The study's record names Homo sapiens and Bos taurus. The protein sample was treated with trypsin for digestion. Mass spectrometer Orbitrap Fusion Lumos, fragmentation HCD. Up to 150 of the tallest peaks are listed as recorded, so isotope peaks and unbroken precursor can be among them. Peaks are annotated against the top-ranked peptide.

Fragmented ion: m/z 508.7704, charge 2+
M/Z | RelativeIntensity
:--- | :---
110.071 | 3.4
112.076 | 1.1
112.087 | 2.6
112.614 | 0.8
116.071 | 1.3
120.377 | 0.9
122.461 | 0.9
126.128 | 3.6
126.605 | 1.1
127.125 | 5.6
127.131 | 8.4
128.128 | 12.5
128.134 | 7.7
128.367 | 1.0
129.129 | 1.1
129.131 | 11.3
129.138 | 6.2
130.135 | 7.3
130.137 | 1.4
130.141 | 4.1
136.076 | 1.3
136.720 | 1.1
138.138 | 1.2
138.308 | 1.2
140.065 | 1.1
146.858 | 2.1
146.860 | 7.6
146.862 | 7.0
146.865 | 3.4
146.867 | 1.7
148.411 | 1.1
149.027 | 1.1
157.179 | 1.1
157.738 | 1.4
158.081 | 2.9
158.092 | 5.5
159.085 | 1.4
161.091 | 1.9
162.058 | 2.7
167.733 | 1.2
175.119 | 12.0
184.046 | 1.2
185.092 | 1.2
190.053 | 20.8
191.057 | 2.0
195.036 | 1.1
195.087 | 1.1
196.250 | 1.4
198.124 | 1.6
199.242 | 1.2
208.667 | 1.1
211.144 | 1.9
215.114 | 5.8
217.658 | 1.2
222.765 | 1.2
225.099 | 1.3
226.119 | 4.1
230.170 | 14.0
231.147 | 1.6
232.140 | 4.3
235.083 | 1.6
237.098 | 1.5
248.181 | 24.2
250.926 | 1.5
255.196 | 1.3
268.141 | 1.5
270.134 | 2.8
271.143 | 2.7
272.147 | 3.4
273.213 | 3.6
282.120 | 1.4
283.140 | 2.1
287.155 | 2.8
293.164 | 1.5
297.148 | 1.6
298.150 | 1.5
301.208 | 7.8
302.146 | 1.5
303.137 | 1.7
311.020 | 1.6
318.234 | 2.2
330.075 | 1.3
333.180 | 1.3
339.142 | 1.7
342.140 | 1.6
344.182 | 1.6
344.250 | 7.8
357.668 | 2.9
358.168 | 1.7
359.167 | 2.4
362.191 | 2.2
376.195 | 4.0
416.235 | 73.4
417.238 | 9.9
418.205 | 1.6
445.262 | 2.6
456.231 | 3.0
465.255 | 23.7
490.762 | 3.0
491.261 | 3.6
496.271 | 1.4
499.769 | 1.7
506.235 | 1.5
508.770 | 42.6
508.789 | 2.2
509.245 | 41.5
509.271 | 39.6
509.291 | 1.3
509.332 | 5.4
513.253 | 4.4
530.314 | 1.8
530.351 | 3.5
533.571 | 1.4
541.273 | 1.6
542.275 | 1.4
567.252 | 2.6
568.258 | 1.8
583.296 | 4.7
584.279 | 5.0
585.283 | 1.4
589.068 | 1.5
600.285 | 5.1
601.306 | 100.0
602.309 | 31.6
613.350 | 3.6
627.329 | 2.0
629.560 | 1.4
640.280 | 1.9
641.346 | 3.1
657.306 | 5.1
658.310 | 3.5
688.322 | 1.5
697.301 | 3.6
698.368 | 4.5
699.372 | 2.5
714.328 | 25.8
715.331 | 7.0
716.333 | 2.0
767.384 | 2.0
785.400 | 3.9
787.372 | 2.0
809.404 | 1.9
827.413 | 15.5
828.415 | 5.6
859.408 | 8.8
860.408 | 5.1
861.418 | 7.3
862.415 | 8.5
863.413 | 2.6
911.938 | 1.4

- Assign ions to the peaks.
  175.119 -> y1 +R | 232.140 -> y2 +G | 376.195 -> y4 +GS | 601.306 -> y6 +PQ | 301.208 -> b1 +(tmt)-A | 416.235 -> b2 +D | 641.346 -> b4 +PQ | 698.368 -> b5 +G | 785.400 -> b6 +S | 158.092 -> y1-NH3 | 215.114 -> y2-NH3 | 302.146 -> y3-NH3 | 359.167 -> y4-NH3 | 583.296 -> y6-H2O | 584.279 -> y6-NH3 | 767.384 -> b6-H2O | 273.213 -> a1 | 613.350 -> a4 | 499.769 -> prec-H2O²⁺ | 508.770 -> prec²⁺ | 198.124 -> internal-PQ-CO | 226.119 -> internal-PQ | 283.140 -> internal-PQG | 112.087 -> immonium R-NH3 | 230.170 -> intact tag | 126.128 -> reporter | 127.125 -> reporter | 127.131 -> reporter | 128.128 -> reporter | 128.134 -> reporter | 129.129 -> reporter | 129.131 -> reporter | 129.138 -> reporter | 130.135 -> reporter | 130.137 -> reporter | 130.141 -> reporter | 417.238 -> b2+i | 509.271 -> prec²⁺+i | 585.283 -> y6-NH3+i | 602.309 -> y6+i | 699.372 -> b5+i

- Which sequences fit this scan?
  (tmt)-ADPQGSGR
Chance of being right: 0.99

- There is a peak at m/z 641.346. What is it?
  mz=641.346; ion=b4; description=the first 4 residues (ADPQ), charge 1+

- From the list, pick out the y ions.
  y1, y2, y4 and y6.

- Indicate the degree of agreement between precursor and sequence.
  We calculate m/z 508.7698, so the error is +1.3 ppm.

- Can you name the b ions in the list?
  b1, b2, b4, b5 and b6.